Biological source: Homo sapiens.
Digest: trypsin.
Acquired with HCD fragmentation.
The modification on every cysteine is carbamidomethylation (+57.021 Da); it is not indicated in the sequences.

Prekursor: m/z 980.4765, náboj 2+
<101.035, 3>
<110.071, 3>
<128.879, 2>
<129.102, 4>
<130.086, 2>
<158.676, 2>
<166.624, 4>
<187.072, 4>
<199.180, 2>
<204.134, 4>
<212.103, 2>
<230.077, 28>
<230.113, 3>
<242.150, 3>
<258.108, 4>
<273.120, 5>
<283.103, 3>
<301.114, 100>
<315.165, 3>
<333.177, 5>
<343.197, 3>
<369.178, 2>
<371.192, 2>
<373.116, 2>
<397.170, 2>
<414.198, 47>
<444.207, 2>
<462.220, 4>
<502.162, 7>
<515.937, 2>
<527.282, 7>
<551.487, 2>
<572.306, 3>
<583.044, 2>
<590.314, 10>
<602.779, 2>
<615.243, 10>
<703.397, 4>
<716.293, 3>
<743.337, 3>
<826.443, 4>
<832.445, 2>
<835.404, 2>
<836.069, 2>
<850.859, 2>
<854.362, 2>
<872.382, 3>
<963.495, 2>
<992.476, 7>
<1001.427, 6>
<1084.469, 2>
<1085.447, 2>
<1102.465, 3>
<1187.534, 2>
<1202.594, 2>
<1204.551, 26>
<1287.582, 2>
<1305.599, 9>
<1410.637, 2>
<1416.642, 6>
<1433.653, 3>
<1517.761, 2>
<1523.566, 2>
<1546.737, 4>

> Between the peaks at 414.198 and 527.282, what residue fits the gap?
Delta = 113.084; match: leucine or isoleucine (L/I) (residue mass 113.084).

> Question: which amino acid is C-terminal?
Residue: lysine (K).

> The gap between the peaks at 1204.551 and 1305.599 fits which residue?
Taking the difference yields 101.048, in agreement with threonine (T), residue mass 101.048.

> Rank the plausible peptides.
(carb)-GEALLQTPDCEIKEEGK
Match probability: 0.99

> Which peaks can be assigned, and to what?
* 204.134 = y2
* 333.177 = y3
* 462.220 = y4
* 590.314 = y5
* 703.397 = y6
* 832.445 = y7
* 992.476 = y8
* 1204.551 = y10
* 602.779 = y10++
* 1305.599 = y11
* 1433.653 = y12
* 1546.737 = y13
* 101.035 = b1
* 230.077 = b2
* 301.114 = b3
* 414.198 = b4
* 527.282 = b5
* 129.102 = y1-H2O
* 130.086 = y1-NH3
* 315.165 = y3-H2O
* 444.207 = y4-H2O
* 572.306 = y5-H2O
* 1187.534 = y10-NH3
* 1287.582 = y11-H2O
* 1416.642 = y12-NH3
* 283.103 = b3-H2O
* 273.120 = a3
* 187.072 = int(EG)
* 212.103 = int(QT-H2O)
* 230.113 = int(QT)
* 242.150 = int(LQ)
* 343.197 = int(LQT)
* 373.116 = int(PDC)
* 502.162 = int(PDCE)
* 615.243 = int(PDCEI)
* 743.337 = int(PDCEIK)